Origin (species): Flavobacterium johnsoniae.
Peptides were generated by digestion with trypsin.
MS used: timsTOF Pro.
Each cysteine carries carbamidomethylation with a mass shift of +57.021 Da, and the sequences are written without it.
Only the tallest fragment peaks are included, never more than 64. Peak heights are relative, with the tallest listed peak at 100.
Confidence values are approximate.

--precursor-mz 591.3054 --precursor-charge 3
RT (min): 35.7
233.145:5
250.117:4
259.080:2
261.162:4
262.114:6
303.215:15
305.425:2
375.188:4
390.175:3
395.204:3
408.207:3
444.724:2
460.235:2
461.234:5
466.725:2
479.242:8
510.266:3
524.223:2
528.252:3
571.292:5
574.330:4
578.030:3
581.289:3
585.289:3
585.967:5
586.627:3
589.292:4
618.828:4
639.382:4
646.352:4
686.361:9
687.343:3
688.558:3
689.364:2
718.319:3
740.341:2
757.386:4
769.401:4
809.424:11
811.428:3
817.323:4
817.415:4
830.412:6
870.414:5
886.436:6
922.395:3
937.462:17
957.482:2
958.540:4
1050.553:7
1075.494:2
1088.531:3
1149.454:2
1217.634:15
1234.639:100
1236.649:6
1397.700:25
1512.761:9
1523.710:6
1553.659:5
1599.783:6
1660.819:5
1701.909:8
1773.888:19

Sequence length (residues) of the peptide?
It contains 14 residues.

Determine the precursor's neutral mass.
Applying (m/z − 1.00728) × 3 yields 1770.894 Da.

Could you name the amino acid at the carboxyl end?
It is arginine (R).

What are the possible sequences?
IFNYPSIQYEVDKR - 99%

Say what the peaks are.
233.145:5 [n/a]
250.117:4 [n/a]
259.080:2 [n/a]
261.162:4 [b2]
262.114:6 [n/a]
303.215:15 [y2]
305.425:2 [n/a]
375.188:4 [n/a]
390.175:3 [n/a]
395.204:3 [n/a]
408.207:3 [n/a]
444.724:2 [n/a]
460.235:2 [y7-H2O(2+)]
461.234:5 [n/a]
466.725:2 [n/a]
479.242:8 [n/a]
510.266:3 [n/a]
524.223:2 [n/a]
528.252:3 [n/a]
571.292:5 [n/a]
574.330:4 [n/a]
578.030:3 [n/a]
581.289:3 [n/a]
585.289:3 [n/a]
585.967:5 [n/a]
586.627:3 [n/a]
589.292:4 [n/a]
618.828:4 [n/a]
639.382:4 [n/a]
646.352:4 [y5]
686.361:9 [n/a]
687.343:3 [n/a]
688.558:3 [n/a]
689.364:2 [n/a]
718.319:3 [n/a]
740.341:2 [n/a]
757.386:4 [n/a]
769.401:4 [n/a]
809.424:11 [y6]
811.428:3 [n/a]
817.323:4 [n/a]
817.415:4 [b7-H2O]
830.412:6 [n/a]
870.414:5 [n/a]
886.436:6 [n/a]
922.395:3 [n/a]
937.462:17 [y7]
957.482:2 [n/a]
958.540:4 [n/a]
1050.553:7 [y8]
1075.494:2 [n/a]
1088.531:3 [n/a]
1149.454:2 [n/a]
1217.634:15 [y10-NH3]
1234.639:100 [y10]
1236.649:6 [n/a]
1397.700:25 [y11]
1512.761:9 [n/a]
1523.710:6 [n/a]
1553.659:5 [n/a]
1599.783:6 [n/a]
1660.819:5 [n/a]
1701.909:8 [n/a]
1773.888:19 [n/a]

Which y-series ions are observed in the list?
y2, y5, y6, y7, y8, y10 and y11.

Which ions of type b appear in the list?
b2.

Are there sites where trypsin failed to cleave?
The count is 1, after K13.

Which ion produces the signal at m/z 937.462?
What appears at m/z 937.462 is y7, namely the last 7 residues (QYEVDKR), charge 1+.